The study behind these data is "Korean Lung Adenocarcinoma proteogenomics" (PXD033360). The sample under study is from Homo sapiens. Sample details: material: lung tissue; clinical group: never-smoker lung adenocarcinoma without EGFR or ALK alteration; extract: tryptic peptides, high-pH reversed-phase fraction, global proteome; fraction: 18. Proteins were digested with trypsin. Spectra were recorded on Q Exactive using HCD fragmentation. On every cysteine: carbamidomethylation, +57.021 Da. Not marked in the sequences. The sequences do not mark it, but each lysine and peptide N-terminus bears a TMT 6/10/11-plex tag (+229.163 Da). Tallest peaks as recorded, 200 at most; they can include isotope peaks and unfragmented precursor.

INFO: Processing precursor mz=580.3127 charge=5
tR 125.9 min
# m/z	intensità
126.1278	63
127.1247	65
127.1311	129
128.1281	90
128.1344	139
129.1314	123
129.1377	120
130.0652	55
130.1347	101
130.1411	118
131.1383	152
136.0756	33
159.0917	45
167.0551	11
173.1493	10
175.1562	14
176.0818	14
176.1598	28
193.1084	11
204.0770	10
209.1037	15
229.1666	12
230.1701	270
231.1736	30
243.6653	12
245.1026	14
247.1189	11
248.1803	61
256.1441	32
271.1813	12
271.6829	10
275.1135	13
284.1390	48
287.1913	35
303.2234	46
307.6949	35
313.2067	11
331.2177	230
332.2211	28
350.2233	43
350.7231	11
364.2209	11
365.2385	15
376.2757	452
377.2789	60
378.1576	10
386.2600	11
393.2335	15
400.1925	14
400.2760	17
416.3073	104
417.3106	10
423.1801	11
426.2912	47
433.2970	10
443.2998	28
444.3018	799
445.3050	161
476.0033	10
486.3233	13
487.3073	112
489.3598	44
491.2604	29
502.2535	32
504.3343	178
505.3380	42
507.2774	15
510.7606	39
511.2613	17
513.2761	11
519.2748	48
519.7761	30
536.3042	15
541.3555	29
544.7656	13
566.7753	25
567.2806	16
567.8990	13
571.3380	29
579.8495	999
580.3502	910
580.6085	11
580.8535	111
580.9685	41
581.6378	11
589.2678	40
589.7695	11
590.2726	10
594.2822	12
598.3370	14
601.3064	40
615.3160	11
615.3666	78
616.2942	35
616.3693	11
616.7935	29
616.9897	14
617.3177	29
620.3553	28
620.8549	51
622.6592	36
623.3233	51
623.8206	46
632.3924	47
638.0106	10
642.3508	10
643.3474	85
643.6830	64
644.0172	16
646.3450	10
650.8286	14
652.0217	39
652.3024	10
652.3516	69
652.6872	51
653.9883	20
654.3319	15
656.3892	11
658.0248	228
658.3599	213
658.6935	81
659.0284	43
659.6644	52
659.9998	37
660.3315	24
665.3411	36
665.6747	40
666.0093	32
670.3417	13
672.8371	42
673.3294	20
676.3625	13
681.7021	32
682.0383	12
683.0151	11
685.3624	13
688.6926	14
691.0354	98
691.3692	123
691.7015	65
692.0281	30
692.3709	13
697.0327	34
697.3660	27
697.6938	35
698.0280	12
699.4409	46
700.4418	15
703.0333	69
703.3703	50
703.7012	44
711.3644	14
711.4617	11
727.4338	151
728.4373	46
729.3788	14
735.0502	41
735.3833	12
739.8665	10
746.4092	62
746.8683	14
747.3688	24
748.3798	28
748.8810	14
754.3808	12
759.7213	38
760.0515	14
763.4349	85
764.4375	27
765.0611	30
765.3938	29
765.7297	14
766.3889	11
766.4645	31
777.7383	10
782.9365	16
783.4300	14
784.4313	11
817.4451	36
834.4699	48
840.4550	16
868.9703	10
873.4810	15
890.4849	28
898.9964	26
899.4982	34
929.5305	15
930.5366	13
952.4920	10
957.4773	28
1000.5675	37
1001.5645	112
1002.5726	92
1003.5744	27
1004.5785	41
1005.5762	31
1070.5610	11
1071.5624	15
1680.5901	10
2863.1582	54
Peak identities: 126.1278 is reporter | 127.1247 is reporter | 127.1311 is reporter | 128.1281 is reporter | 128.1344 is reporter | 129.1314 is reporter | 129.1377 is reporter | 130.1347 is reporter | 130.1411 is reporter | 131.1383 is reporter | 159.0917 is imm(W) | 209.1037 is int HA | 230.1701 is whole tag | 231.1736 is whole tag M+1 | 256.1441 is int PW-CO | 284.1390 is int PW | 303.2234 is a1 | 331.2177 is b1 | 332.2211 is b1 M+1 | 376.2757 is y1 | 377.2789 is y1 M+1 | 400.1925 is int ENR | 416.3073 is a2 | 417.3106 is a2 M+1 | 426.2912 is b2-H2O | 444.3018 is b2 | 445.3050 is b2 M+1 | 486.3233 is y2-H2O | 487.3073 is y2-NH3 | 504.3343 is y2 | 505.3380 is y2 M+1 | 513.2761 is int LENR | 541.3555 is b3 | 601.3064 is y8-H2O(2+) | 615.3666 is y3-NH3 | 616.3693 is y3-NH3 M+1 | 620.3553 is b8(2+) | 632.3924 is y3 | 688.6926 is b15(3+) | 699.4409 is a4 | 700.4418 is a4 M+1 | 727.4338 is b4 | 728.4373 is b4 M+1 | 746.4092 is y4-NH3 | 763.4349 is y4 | 764.4375 is y4 M+1 | 782.9365 is b11(2+) | 817.4451 is y5-NH3 | 834.4699 is y5 | 890.4849 is b13(2+)
Best match: TIPWLENRVPENTM(ox)HAMQQK [good]
Mods: oxidation on M14
Calculated mass: 2896.5093 Da
Matched intensity: 42%
Protein: Alpha-actinin-1 (ACTN1, P12814)
Position in protein: 293-312
Observed mass: 2896.527 Da